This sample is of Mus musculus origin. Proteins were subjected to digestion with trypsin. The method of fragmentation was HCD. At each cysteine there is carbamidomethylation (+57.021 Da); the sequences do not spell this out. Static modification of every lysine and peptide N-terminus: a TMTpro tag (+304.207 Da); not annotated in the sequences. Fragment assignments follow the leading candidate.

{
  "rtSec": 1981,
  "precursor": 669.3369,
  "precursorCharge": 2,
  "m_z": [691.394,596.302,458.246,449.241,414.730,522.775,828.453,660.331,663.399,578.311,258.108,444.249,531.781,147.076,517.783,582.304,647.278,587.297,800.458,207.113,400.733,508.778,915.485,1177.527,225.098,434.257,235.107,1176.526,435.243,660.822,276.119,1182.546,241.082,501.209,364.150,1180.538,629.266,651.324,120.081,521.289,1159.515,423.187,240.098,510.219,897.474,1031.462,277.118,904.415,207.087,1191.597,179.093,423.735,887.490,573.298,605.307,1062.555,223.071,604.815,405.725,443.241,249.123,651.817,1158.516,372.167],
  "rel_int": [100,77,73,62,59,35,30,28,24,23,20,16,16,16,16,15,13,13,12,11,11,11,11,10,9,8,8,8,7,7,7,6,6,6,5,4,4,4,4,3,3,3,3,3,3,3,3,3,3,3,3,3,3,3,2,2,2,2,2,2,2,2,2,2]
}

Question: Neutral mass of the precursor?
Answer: It comes to 1336.659 Da, via (m/z − 1.00728) × 2.

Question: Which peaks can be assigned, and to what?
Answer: 147.076 y1, 276.119 y2, 423.187 y3, 510.219 y4, 647.278 y5, 904.415 y8, 434.257 b1, 521.289 b2, 578.311 b3, 691.394 b4, 828.453 b5, 414.730 b5^2, 915.485 b6, 458.246 b6^2, 1062.555 b7, 531.781 b7^2, 1191.597 b8, 596.302 b8^2, 258.108 y2-H2O, 629.266 y5-H2O, 405.725 b5-H2O^2, 897.474 b6-H2O, 449.241 b6-H2O^2, 522.775 b7-H2O^2, 587.297 b8-H2O^2, 663.399 a4, 800.458 a5, 887.490 a6, 660.331 parent-H2O^2, 660.822 parent-NH3^2, 207.087 HS-H2O internal, 207.113 SF-CO internal, 225.098 HS internal, 235.107 SF internal, 249.123 FE-CO internal, 277.118 FE internal, 364.150 SFE internal, 372.167 HSF internal, 501.209 HSFE internal, 120.081 Imm-F

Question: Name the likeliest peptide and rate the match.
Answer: ESGLHSFEQ
Probability correct: 0.99
Could also be: nothing close

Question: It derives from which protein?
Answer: Long-chain-fatty-acid--CoA ligase 6 (Acsl6, Q91WC3), residues 644 to 652.

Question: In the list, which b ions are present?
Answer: b1, b2, b3, b4, b5, b6, b7 and b8.

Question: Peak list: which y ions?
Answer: y1, y2, y3, y4, y5 and y8.

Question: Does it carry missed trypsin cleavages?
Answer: No, none.